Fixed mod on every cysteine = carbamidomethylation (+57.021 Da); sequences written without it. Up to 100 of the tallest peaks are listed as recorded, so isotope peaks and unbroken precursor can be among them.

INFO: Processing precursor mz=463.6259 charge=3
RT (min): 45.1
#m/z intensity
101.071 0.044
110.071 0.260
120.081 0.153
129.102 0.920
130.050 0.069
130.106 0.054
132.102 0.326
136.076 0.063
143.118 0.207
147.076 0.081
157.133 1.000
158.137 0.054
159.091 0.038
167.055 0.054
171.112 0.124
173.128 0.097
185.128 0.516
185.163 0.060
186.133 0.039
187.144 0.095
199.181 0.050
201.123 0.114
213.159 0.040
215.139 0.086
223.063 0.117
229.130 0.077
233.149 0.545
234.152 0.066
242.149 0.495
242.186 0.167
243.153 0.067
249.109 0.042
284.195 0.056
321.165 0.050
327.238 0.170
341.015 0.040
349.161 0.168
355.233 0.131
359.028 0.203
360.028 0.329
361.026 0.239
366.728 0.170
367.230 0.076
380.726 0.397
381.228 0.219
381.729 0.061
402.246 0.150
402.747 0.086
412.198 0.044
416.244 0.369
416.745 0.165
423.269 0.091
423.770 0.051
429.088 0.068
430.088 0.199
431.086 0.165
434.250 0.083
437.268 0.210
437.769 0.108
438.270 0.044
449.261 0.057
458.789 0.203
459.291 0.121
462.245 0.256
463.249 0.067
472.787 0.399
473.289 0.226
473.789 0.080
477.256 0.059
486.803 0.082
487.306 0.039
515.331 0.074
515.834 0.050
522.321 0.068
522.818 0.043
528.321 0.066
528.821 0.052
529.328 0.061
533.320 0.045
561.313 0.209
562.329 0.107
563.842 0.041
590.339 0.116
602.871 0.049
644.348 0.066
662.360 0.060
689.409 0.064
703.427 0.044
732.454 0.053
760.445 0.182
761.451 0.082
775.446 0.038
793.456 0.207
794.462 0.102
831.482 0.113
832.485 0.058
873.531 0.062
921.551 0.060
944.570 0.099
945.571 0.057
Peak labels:
mz,ion
110.071,imm. H
132.102,y1
157.133,a2
158.137,a2 13C
185.128,b2
186.133,b2 13C
215.139,y2-H2O
233.149,y2
234.152,y2 13C
242.149,b3
243.153,b3 13C
284.195,int(GLL)
327.238,a4
349.161,int(PGGH)
355.233,b4
462.245,int(PGGHL)
463.249,int(PGGHL) 13C
472.787,b10 2+
473.289,b10 2+ 13C
473.789,b10 2+ 13C2
561.313,int(PGGHLV)
602.871,y12 2+
775.446,y8-H2O
793.456,y8
794.462,y8 13C
921.551,y9
944.570,b10
945.571,b10 13C
Sequences that fit:
* LAGLLKPGGHLVTL: 99%
Modified residues: none
Chemical formula: C65H113N17O16
Monoisotopic mass: 1387.8551 Da
Precursor error: +0.5 ppm
Matched intensity: 41%
Bond coverage: 8 of 13
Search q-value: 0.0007
Precursor neutral mass: 1387.856 Da
Termini: one end was not made by the enzyme

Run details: Sample conditions: material: lung. The enzyme used for digestion was trypsin. The data were collected using HCD fragmentation.